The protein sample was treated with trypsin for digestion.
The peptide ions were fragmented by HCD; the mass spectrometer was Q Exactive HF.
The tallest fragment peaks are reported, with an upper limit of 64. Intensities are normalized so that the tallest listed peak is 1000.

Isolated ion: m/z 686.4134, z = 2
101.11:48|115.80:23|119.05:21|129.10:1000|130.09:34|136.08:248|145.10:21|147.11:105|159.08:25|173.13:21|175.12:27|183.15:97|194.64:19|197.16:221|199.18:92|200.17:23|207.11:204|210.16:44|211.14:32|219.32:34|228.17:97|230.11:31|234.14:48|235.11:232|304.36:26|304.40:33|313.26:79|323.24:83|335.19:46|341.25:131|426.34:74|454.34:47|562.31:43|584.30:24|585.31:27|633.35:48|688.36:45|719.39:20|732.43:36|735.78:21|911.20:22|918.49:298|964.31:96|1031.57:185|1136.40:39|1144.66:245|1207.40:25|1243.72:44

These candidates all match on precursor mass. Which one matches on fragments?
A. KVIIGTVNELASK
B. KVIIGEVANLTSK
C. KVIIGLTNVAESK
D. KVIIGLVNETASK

B
b and y ions that find a matching peak: 9 for A, 13 for B, 9 for C and 9 for D.

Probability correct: 0.99
Interpreted peaks: {"101.11": "a1", "129.10": "y1-18", "130.09": "y1-17", "147.11": "y1", "200.17": "a2", "210.16": "b2-18", "211.14": "b2-17", "228.17": "b2", "234.14": "y2", "313.26": "a3", "323.24": "b3-18", "335.19": "y3", "341.25": "b3", "426.34": "a4", "454.34": "b4", "562.31": "y5", "633.35": "y6", "732.43": "y7", "918.49": "y9", "1031.57": "y10", "1144.66": "y11", "1243.72": "y12"}